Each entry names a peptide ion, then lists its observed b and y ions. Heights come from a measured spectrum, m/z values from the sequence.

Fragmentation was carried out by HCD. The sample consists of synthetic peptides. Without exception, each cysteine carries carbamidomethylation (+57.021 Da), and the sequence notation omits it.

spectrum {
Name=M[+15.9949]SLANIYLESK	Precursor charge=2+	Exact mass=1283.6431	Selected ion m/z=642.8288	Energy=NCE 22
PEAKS
{1137.615, 120} [y10+]
{1050.583, 360} [y9+]
{937.499, 930} [y8+]
{922.470, 50} [b8+]
{866.462, 540} [y7+]
{809.386, 70} [b7+]
{752.419, 220} [y6+]
{646.323, 250} [b6+]
{639.335, 770} [y5+]
{533.239, 120} [b5+]
{525.795, 50} [y9++]
{476.271, 300} [y4+]
{433.735, 10} [y7++]
{419.196, 330} [b4+]
{363.187, 330} [y3+]
{348.159, 1000} [b3+]
{235.075, 900} [b2+]
{234.145, 510} [y2+]
{147.113, 70} [y1+]
}

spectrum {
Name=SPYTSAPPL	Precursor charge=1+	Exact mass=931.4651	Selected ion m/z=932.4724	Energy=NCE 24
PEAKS
{704.325, 60} [b7+]
{607.272, 370} [b6+]
{585.324, 10} [y6+]
{536.235, 30} [b5+]
{449.203, 30} [b4+]
{397.245, 40} [y4+]
{326.207, 1000} [y3+]
{229.155, 20} [y2+]
}

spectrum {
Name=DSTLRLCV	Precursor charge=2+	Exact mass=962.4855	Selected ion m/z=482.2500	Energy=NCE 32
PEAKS
{848.466, 50} [y7+]
{846.414, 140} [b7+]
{761.434, 1000} [y6+]
{686.383, 150} [b6+]
{660.386, 880} [y5+]
{573.299, 330} [b5+]
{547.302, 560} [y4+]
{391.201, 60} [y3+]
{381.221, 20} [y6++]
{304.114, 40} [b3+]
{278.117, 260} [y2+]
{203.066, 210} [b2+]
{118.086, 190} [y1+]
}

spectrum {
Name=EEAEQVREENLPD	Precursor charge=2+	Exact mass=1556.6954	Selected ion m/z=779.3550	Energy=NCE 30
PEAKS
{1327.612, 350} [b11+]
{1299.618, 220} [y11+]
{1228.580, 20} [y10+]
{1214.528, 110} [b10+]
{1100.485, 40} [b9+]
{1099.538, 20} [y9+]
{971.479, 40} [y8+]
{872.411, 50} [y7+]
{842.400, 20} [b7+]
{686.299, 10} [b6+]
{664.310, 30} [b11++]
{650.312, 20} [y11++]
{607.768, 70} [b10++]
{550.746, 20} [b9++]
{459.172, 20} [b4+]
{344.182, 40} [y3+]
{330.130, 10} [b3+]
{259.092, 40} [b2+]
{231.098, 1000} [y2+]
}

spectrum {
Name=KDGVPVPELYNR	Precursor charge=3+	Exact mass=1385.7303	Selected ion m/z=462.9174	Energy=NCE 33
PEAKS
{822.436, 50} [b8+]
{791.405, 1000} [y6+]
{694.352, 560} [y5+]
{596.340, 420} [b6+]
{565.309, 760} [y4+]
{497.272, 470} [b5+]
{452.225, 330} [y3+]
{400.219, 840} [b4+]
{396.206, 590} [y6++]
{301.151, 20} [b3+]
{289.162, 70} [y2+]
{249.140, 60} [b5++]
{244.129, 240} [b2+]
{175.119, 110} [y1+]
}